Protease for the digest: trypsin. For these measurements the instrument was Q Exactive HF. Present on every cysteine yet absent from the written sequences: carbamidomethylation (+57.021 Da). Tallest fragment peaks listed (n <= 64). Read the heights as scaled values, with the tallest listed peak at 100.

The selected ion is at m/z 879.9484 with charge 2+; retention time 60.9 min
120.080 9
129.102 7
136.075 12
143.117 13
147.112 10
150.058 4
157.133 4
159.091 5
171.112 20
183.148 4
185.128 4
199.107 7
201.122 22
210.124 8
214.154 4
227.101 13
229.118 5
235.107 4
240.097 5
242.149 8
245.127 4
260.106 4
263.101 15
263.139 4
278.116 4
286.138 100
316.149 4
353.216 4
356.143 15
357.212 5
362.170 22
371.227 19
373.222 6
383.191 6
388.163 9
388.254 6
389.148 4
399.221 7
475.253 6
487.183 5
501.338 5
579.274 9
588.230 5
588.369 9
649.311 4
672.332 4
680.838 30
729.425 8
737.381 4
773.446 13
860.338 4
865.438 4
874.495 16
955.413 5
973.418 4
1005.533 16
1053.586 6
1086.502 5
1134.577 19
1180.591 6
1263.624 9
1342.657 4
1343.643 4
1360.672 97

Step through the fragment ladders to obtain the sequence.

Taking the precursor at m/z 879.9484 with its charge of 2+, we get a neutral mass of 1757.882 Da.

Series: y; read from: C-terminus; start: water plus a proton (19.018):
y1 147.112: +128.094 = K
y3 388.254: +241.142 = possibly L/I + Q
y4 501.338: +113.084 = L/I
y5 588.369: +87.031 = S
y7 773.446: +185.077 = possibly A + N, or G + Q
y8 874.495: +101.049 = T
y9 1005.533: +131.038 = M
y10 1134.577: +129.044 = E
y11 1263.624: +129.047 = E
y12 1360.672: +97.048 = P
Beyond the last y ion, up to the whole peptide (MH+): 398.22 = a gap (residues unknown)

Beginning at a proton (1.007), read the b ions from the N-terminus:
b2 171.112: +170.105 = possibly A + V, or G + L/I
b3 286.138: +115.026 = D
b4 399.221: +113.083 = L/I

That gives [170.105]DLPEEMT[185.077]SL[241.142]K; these steps do not settle the rest. L is written for L/I.

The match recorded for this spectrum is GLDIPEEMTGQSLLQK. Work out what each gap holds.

170.105 Da is GL, whose residues add up to 170.106.
185.077 Da is GQ, whose residues add up to 185.080.
241.142 Da is LQ, whose residues add up to 241.143.
The peptide's calculated mass is 1757.887 Da.

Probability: 99%
Peak labels: 129.102 y1-H2O, 143.117 a2, 147.112 y1, 171.112 b2, 199.107 internal PE-CO, 201.122 internal SL, 214.154 internal LQ-CO, 227.101 internal PE, 229.118 internal LD, 242.149 internal LQ, 286.138 b3, 356.143 internal PEE, 371.227 y3-NH3, 388.254 y3, 399.221 b4, 487.183 internal PEEM, 501.338 y4, 588.230 internal PEEMT, 588.369 y5, 672.332 y12-NH3++, 680.838 y12++, 737.381 y13++, 773.446 y7, 874.495 y8, 1005.533 y9, 1134.577 y10, 1263.624 y11, 1342.657 y12-H2O, 1343.643 y12-NH3, 1360.672 y12